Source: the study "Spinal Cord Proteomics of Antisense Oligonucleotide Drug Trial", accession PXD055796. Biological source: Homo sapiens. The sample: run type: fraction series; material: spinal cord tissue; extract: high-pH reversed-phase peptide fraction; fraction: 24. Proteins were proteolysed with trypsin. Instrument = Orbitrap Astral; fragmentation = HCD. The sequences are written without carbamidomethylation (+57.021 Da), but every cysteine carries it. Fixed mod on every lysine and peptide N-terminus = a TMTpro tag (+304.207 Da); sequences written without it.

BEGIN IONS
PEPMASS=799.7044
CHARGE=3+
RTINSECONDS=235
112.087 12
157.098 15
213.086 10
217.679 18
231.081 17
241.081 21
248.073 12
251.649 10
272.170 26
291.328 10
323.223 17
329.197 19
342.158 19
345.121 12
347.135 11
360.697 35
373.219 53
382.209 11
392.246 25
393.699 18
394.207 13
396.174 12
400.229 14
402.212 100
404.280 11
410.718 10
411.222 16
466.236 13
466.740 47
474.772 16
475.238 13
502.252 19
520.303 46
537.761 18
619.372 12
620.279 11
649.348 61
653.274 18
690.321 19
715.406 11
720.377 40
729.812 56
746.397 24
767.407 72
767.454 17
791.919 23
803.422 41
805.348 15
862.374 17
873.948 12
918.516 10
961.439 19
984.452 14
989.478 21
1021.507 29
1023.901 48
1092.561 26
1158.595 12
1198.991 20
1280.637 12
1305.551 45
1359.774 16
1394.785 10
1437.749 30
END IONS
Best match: SQEATEAAPSCVGDMADTPR
Certainty: very strong
Elemental formula: C90[13C]7H158N26[15N]2O38S2
Calculated mass: 2396.0909 Da
Cleavages seen: 12 of 19
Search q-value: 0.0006
Protein match: Septin-9 (SEPTIN9, Q9UHD8)
Location: 238-257
Species: Homo sapiens
Neutral mass: 2396.091 Da
Order taken from the database: T5-A7, P9-C11, M15-D17, P19-R20
Assigned peaks: 649.348 (b3), 373.219 (y3), 520.303 (b2), 1305.551 (y12), 803.422 (b5-H2O), 720.377 (b4), 1021.507 (b7), 1092.561 (b8), 272.170 (y2), 392.246 (b1), 961.439 (y9), 690.321 (y6), 653.274 (y12^2), 862.374 (y8), 805.348 (y7), 345.121 (int PSC), 112.087 (immonium R-NH3), 347.135 (int SCV)